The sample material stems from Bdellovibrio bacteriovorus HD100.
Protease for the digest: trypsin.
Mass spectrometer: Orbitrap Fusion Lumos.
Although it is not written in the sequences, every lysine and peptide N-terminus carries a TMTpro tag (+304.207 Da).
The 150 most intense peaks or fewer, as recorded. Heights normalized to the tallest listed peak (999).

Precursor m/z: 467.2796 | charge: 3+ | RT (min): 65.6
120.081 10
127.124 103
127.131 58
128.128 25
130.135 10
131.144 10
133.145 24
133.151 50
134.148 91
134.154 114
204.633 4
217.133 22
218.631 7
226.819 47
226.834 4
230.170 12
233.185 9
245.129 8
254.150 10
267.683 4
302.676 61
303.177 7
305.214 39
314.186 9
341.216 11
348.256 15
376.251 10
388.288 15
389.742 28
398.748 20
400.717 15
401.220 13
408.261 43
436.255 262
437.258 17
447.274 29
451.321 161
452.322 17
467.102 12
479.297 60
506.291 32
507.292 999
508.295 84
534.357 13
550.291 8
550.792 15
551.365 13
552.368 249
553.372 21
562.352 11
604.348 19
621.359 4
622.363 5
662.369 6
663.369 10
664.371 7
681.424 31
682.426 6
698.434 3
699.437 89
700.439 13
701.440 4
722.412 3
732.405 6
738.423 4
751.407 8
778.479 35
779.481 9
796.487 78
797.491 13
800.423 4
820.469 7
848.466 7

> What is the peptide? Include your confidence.
MAPPFTK
ID confidence: 99%

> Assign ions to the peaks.
507.29  b2
436.26  b1
552.37  y2
451.32  y1
134.15  tag reporter
127.12  tag reporter
134.15  tag reporter
699.44  y3
508.30  b2 13C
796.49  y4
479.30  a2
127.13  tag reporter
133.15  tag reporter
408.26  a1
305.21  tag ion
778.48  y4-H2O
681.42  y3-H2O
447.27  y5++
389.74  y4-H2O++
128.13  tag reporter
133.15  tag reporter
217.13  PF-CO internal
553.37  y2 13C
398.75  y4++
604.35  b3
437.26  b1 13C
452.32  y1 13C
797.49  y4 13C
534.36  y2-H2O
700.44  y3 13C
341.22  y3-H2O++
120.08  imm F
131.14  tag reporter
130.14  tag reporter
779.48  y4-H2O 13C
245.13  PF internal
848.47  b5
820.47  a5
682.43  y3-H2O 13C
267.68  y2-H2O++
701.44  y3 13C2